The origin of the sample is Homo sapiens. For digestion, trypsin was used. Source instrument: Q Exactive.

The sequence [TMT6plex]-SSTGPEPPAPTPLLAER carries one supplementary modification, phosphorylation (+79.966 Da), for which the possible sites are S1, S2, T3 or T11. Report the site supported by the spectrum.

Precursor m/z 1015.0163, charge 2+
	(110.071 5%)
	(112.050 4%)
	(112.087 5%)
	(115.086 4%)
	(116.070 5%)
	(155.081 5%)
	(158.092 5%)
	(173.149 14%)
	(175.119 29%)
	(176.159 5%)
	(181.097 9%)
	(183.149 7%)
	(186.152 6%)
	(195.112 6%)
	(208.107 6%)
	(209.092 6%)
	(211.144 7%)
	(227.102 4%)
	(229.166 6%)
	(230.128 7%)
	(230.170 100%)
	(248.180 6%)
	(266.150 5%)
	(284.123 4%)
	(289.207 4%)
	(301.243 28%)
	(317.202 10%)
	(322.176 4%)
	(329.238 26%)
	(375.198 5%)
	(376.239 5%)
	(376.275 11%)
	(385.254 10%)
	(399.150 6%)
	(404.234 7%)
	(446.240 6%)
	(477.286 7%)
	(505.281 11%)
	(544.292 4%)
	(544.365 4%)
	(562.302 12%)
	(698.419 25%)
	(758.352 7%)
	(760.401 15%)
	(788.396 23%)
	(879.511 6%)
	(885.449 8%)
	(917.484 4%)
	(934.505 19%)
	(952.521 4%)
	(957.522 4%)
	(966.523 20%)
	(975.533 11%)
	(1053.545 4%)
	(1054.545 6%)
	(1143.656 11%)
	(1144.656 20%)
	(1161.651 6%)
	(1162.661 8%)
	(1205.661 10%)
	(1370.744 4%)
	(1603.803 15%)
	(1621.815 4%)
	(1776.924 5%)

The modification sits at T11, so the peptide is [TMT6plex]-SSTGPEPPAPT[Phospho]PLLAER. A modification at T11 accounts for b3 at 505.281, b4 at 562.302 and b6 at 788.396, whereas one at T3 does not. The ions b3 at 505.281, b4 at 562.302 and b6 at 788.396 fit T11 and not S2. b3 at 505.281, b4 at 562.302 and b6 at 788.396 can be matched with the modification on T11, but not with it on S1.

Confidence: 0.99
Identified fragments: 112.087 immonium R-NH3, 158.092 y1-NH3, 175.119 y1, 230.170 cleaved tag, 266.150 int(PPA), 284.123 int(GPE), 289.207 a1, 317.202 b1, 375.198 y3, 376.239 a2, 404.234 b2, 477.286 a3, 505.281 b3, 544.292 b4-H2O, 562.302 b4, 698.419 y6, 760.401 a6, 788.396 b6, 885.449 b7, 1053.545 b9, 1143.656 y11-H3PO4